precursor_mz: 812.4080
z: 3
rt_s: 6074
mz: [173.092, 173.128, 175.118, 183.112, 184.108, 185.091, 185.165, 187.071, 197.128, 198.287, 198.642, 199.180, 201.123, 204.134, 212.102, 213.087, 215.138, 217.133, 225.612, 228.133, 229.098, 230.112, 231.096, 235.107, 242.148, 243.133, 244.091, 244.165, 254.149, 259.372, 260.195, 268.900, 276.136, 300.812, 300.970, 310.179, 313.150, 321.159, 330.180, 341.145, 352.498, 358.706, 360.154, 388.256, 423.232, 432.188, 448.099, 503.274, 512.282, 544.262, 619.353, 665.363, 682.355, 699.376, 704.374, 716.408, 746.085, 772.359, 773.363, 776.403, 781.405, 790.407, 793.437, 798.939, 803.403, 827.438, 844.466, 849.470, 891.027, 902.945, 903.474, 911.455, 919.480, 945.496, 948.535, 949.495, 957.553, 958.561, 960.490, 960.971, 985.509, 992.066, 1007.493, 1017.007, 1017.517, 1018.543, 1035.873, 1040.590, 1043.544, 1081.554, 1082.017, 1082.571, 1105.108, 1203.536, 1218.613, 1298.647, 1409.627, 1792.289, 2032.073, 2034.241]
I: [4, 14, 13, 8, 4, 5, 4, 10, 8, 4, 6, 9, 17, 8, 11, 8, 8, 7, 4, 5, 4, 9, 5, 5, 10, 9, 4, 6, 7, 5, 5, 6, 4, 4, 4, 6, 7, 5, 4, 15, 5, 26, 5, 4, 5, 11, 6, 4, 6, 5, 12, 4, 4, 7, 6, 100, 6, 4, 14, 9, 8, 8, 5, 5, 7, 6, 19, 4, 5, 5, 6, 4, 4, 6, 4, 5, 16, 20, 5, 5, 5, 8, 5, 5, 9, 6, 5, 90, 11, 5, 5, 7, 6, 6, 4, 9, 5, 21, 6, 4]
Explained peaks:
| m/z | ion |
|---|---|
| 175.12 | y1 |
| 423.23 | y3 |
| 619.35 | y5 |
| 310.18 | y5++ |
| 716.41 | y6 |
| 358.71 | y6++ |
| 844.47 | y7 |
| 957.55 | y8 |
| 201.12 | b2 |
| 432.19 | b4 |
| 773.36 | b7 |
| 1203.54 | b11 |
| 699.38 | y6-NH3 |
| 827.44 | y7-NH3 |
| 183.11 | b2-H2O |
| 173.13 | a2 |
| 276.14 | a3 |
Proposed peptide: LSCQPMLSLDDFQLQPPVTFR (prob. 99%)
Chemical formula: C109H171N27O32S2
Monoisotopic mass: 2434.2025 Da
Intensity explained: 32%
Bonds covered: 10 of 20
From protein: Nucleoplasmin-3 (NPM3, O75607)
Measured neutral mass: 2434.202 Da

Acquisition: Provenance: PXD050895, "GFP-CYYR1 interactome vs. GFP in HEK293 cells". Sample organism: Homo sapiens. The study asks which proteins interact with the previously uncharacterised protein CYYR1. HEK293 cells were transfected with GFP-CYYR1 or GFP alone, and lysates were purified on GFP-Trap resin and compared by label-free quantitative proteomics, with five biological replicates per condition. Sample details: strain: HEK293; material: cell lysate; extract: GFP-Trap affinity pull-down. Protein digestion was performed with trypsin. Instrument: Q Exactive HF-X; fragmentation: HCD.